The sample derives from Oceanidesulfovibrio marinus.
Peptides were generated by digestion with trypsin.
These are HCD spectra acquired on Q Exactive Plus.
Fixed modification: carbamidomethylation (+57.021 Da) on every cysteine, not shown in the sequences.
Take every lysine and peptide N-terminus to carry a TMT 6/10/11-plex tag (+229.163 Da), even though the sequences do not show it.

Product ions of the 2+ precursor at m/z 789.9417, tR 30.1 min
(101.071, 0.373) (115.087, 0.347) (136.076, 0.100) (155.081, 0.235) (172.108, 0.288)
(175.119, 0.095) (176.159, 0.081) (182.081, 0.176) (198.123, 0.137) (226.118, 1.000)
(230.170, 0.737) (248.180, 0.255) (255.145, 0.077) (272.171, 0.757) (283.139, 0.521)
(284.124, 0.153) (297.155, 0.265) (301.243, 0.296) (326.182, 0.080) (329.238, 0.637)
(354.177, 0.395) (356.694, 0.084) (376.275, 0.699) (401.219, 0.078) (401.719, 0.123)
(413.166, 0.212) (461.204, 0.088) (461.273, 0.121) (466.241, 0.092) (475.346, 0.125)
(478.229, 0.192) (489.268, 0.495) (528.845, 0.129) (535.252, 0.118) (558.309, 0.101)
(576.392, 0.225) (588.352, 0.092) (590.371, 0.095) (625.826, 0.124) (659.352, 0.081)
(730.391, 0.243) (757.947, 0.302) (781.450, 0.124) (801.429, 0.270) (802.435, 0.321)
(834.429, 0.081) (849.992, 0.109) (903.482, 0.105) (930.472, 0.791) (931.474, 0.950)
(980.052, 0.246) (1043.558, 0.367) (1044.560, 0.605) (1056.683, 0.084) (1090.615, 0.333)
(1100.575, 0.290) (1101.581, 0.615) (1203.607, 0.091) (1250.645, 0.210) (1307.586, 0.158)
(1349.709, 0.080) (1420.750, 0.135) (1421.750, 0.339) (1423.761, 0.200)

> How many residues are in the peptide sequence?
It has 10 residues.

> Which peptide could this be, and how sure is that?
VCPSGCITVK
Assignment confidence: 99%
Other possibilities: n/a

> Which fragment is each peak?
| m/z | ion |
|---|---|
| 230.170 | intact tag |
| 301.243 | a_1 |
| 329.238 | b_1 |
| 376.275 | y_1 |
| 461.273 | a_2 |
| 475.346 | y_2 |
| 489.268 | b_2 |
| 576.392 | y_3 |
| 625.826 | y_9++ |
| 1090.615 | y_8 |
| 1203.607 | b_9 |
| 1250.645 | y_9 |

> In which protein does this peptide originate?
4Fe-4S dicluster domain-containing protein (DQK91_03465, A0A6P1ZMU3), residues 92 to 101.

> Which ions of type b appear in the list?
b1, b2 and b9.

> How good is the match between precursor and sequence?
The error is +0.8 ppm, given a calculated m/z of 789.9410.